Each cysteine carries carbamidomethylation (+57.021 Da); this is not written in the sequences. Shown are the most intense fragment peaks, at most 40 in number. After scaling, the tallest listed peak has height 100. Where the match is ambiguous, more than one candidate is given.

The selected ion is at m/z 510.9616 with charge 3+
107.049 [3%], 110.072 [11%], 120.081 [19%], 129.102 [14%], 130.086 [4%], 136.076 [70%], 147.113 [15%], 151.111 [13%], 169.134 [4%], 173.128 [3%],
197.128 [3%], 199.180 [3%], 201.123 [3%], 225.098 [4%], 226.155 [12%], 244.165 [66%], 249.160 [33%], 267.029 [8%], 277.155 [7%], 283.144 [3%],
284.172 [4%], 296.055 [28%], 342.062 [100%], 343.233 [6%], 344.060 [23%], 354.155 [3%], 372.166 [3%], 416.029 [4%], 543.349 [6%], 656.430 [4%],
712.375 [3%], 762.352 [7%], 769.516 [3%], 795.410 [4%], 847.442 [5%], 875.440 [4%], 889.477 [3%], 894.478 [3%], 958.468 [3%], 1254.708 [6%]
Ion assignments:
147.113  y1+ +K
244.165  y2+ +P
343.233  y3+ +V
543.349  y5+ +TV
656.430  y6+ +L
769.516  y7+ +L
1254.708  y11+
277.155  b2+ +LY
762.352  b6+
875.440  b7+ +L
129.102  y1-H2O+
130.086  y1-NH3+
226.155  y2-H2O+
249.160  a2+
847.442  a7+
169.134  internal-VP-CO
173.128  internal-TV-CO
197.128  internal-VP
201.123  internal-TV
225.098  internal-SH
354.155  internal-FSH-H2O
372.166  internal-FSH
110.072  imm. H
120.081  imm. F
136.076  imm. Y
Suggested sequence: LYFSHNLLTVVPK, 99%
Modifications: none
Monoisotopic mass: 1529.8606 Da
Precursor mass error: +1.5 ppm
Backbone bonds with an ion: 7 of 12
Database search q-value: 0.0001
Organism: Danio rerio
Residues whose order the peaks leave open: L1-Y2, F3-N6, T9-V10

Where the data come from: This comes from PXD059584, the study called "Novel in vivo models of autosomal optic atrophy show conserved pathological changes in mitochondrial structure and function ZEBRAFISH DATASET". Sample species: Danio rerio. Sample conditions: material: larval heads. Proteins were subjected to digestion with trypsin. Recorded on Q Exactive. Peaks come from MaxQuant's processed lists, in which most multiply charged fragments are given as 1+.